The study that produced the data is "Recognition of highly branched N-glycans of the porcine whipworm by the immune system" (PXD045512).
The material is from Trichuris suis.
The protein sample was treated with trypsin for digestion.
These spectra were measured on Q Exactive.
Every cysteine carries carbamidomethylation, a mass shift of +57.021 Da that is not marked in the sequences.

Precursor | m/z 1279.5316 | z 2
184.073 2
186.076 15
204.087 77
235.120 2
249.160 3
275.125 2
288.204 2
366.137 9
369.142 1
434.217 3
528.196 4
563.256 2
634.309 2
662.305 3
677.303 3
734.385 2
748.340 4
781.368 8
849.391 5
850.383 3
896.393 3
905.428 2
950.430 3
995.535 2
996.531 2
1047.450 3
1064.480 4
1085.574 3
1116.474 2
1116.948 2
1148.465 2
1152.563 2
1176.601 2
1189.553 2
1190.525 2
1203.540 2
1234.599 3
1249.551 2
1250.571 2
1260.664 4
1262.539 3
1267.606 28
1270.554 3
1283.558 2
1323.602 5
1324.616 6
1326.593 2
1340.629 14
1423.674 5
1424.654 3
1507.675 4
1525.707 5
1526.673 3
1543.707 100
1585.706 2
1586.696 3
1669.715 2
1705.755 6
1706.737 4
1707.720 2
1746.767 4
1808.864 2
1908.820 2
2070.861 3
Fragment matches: no ion series assigned
Candidates, best first: none found